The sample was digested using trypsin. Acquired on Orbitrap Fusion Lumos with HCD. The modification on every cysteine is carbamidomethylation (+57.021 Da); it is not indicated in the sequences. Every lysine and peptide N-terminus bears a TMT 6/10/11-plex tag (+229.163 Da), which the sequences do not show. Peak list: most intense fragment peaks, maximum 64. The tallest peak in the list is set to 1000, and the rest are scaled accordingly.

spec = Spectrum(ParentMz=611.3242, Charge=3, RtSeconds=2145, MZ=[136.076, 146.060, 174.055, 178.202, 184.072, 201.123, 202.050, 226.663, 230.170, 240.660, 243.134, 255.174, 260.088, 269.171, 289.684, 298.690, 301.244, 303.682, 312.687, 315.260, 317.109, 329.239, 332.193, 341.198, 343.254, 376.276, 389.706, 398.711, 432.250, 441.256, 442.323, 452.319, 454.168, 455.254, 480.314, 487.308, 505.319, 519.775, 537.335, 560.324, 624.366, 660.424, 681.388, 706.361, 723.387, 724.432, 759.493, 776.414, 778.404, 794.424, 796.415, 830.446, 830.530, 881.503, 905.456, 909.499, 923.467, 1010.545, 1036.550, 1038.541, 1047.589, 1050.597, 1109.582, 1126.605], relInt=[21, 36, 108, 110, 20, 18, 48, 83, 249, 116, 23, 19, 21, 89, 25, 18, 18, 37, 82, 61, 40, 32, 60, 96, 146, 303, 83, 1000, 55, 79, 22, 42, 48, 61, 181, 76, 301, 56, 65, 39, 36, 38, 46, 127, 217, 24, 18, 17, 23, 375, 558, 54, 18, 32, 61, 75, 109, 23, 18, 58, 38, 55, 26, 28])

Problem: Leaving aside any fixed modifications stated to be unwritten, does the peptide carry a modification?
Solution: Yes, it is modified: dioxidation on W10.

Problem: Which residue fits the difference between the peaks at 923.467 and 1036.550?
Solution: Subtraction gives 113.083, which matches the residue mass of leucine or isoleucine (L/I) (113.084).

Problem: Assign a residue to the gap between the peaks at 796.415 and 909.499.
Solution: The step is 113.084; leucine or isoleucine (L/I) has residue mass 113.084 and matches it.

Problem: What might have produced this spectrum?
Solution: LHGSGDLEAW[Dioxidation]EK
Chance of being right: 90%

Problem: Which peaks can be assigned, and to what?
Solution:
230.170 intact tag
240.660 b2^2
243.134 int. LE
260.088 int. SGD
269.171 b3^2
303.682 b4-H2O^2
312.687 b4^2
315.260 a1
317.109 int. GSGD
332.193 b5-H2O^2
341.198 b5^2
343.254 b1
376.276 y1
389.706 b6-H2O^2
398.711 b6^2
452.319 a2
455.254 b7^2
480.314 b2
487.308 y2-H2O
505.319 y2
519.775 b8^2
537.335 b3
624.366 b4
681.388 b5
706.361 y3-NH3
723.387 y3
776.414 y4-H2O
778.404 b6-H2O
794.424 y4
796.415 b6
881.503 a7
905.456 y5-H2O
909.499 b7
923.467 y5
1010.545 a8
1036.550 y6
1038.541 b8
1109.582 b9